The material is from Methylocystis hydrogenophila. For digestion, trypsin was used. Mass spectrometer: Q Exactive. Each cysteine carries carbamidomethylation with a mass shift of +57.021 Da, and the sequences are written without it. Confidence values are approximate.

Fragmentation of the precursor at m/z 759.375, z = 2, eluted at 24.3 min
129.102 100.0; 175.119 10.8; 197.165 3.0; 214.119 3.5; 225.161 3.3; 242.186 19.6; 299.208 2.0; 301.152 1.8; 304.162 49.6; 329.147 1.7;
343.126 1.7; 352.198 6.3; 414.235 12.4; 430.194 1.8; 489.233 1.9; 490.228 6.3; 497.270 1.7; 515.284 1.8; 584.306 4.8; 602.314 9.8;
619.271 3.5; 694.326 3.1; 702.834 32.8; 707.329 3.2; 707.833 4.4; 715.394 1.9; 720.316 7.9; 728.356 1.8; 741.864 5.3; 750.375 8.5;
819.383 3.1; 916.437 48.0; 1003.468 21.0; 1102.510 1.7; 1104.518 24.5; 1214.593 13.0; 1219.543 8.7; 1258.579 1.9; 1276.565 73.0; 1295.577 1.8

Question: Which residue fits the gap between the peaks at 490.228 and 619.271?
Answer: The two peaks differ by 129.043; this matches glutamate (E), residue mass 129.043.

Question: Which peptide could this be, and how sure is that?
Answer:
- LKGDTSPVTEADER (99%)

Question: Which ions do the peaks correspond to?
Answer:
y1 175.119
b2-NH3 225.161
b2 242.186
b3 299.208
internal KGD 301.152
y2 304.162
b4 414.235
y4 490.228
b5-H2O 497.270
b5 515.284
b6-H2O 584.306
b6 602.314
y5 619.271
y13-NH3^2+ 694.326
y13^2+ 702.834
y6 720.316
parent-H2O^2+ 750.375
y7 819.383
y8 916.437
y9 1003.468
y10 1104.518
b12 1214.593
y11 1219.543
y12 1276.565

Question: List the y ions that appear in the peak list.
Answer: y1, y2, y4, y5, y6, y7, y8, y9, y10, y11, y12 and y13.

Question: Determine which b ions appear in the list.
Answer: b2, b3, b4, b5, b6 and b12.

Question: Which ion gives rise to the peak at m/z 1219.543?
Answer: At m/z 1219.543: y11, corresponding to the last 11 residues (DTSPVTEADER), charge 1+.